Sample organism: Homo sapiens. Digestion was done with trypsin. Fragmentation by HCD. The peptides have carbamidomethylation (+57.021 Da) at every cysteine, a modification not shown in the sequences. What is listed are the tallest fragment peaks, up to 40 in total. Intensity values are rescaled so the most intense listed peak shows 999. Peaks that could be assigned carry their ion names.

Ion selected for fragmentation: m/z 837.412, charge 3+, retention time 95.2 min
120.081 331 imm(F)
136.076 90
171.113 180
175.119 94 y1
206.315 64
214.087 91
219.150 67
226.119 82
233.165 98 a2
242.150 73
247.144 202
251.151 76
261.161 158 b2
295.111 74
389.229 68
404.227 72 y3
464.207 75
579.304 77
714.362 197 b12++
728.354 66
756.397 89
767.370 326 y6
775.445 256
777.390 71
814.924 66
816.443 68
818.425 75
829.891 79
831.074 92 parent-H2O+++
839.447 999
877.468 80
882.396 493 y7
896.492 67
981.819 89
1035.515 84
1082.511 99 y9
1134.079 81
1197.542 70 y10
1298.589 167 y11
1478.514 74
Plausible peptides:
1. LFLDHDKTLQTDSIDSFETQR picked at isotope +1 (80%)
2. LFLDHDKTLQ[Deamidated]TDSIDSFETQR (10%)
Either deamidation, or the instrument picked a heavier isotope.
Protein match: Retinoblastoma-associated protein (RB1, P06400)
Measured neutral mass: 2509.214 Da (M+1 peak)